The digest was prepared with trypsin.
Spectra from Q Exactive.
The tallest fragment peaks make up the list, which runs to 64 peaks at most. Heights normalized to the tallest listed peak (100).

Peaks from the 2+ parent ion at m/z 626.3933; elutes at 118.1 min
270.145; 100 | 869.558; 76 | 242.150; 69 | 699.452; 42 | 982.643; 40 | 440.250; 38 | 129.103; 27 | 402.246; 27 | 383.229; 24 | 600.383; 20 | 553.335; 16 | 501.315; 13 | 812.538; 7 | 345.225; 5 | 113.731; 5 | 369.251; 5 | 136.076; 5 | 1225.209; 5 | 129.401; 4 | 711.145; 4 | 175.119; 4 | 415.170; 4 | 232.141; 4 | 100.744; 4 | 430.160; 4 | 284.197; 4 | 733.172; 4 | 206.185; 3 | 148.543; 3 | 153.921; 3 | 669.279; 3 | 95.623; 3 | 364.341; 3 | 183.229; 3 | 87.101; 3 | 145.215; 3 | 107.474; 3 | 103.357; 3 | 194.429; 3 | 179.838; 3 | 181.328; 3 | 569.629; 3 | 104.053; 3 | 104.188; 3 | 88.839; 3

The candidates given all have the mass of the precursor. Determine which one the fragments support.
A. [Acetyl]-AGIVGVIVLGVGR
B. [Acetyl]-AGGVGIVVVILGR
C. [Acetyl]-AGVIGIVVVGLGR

C, i.e. [Acetyl]-AGVIGIVVVGLGR. Count of matched b and y ions: 8 for A, 3 for B and 14 for C.

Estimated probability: 99%
Marked peaks: y1 (175.119), y2 (232.141), y3 (345.225), y4 (402.246), y5 (501.315), y6 (600.383), y7 (699.452), y8 (812.538), y9 (869.558), y10 (982.643), b3 (270.145), b4 (383.229), b5 (440.250), b6 (553.335), a3 (242.150), int. IGI (284.197), int. GIVV (369.251)